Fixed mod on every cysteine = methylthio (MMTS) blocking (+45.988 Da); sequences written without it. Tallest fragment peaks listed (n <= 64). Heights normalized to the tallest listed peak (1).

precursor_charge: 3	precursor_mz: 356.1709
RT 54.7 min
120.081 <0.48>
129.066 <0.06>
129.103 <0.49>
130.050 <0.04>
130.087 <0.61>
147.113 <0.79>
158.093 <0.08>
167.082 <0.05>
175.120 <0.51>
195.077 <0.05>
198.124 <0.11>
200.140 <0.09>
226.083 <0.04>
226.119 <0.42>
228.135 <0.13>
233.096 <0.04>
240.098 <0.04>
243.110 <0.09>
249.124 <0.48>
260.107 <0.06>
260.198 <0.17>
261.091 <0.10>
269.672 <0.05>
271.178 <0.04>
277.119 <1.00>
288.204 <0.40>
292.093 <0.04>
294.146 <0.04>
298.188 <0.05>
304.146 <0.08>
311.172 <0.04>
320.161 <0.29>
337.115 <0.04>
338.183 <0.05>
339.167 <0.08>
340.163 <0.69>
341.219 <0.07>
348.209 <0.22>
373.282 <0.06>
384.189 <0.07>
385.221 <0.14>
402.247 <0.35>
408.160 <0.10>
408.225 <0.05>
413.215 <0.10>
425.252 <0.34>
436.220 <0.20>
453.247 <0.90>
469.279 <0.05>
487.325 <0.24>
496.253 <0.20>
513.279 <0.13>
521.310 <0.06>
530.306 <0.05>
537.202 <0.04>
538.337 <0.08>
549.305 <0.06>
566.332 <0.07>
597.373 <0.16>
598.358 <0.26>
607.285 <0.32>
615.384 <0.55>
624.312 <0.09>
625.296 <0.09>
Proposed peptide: FEMEQNLR
Reliability: 0.99
Elemental formula: C45H71N13O15S
Calculated monoisotopic mass: 1065.4913 Da
Error: -0.4 ppm
Intensity explained: 29%
Backbone bonds with an ion: 6 of 7
Protein match: Keratin, type I cytoskeletal 9 (KRT9, P35527)
Residues: 243-250
Taxon: Homo sapiens
Measured neutral mass: 1065.491 Da
Stretches of unproven order: F1-E2
Labelled peaks: 120.081: imm(F), 158.093: y1-NH3, 175.120: y1, 249.124: a2, 271.178: y2-NH3, 277.119: b2, 288.204: y2, 385.221: y3-NH3, 402.247: y3, 408.160: b3, 513.279: y4-NH3, 530.306: y4, 537.202: b4

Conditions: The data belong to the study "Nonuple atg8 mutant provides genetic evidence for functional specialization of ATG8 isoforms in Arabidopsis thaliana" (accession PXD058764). Source organism: Arabidopsis thaliana. Sample details: strain: Col-0; material: seedlings, 7-day-old; extract: streptavidin pull-down of biotinylated proteins, on-bead trypsin digest. The proteins were cleaved with trypsin. Mass spectrometer: Orbitrap Exploris 480. Fragmentation method: HCD.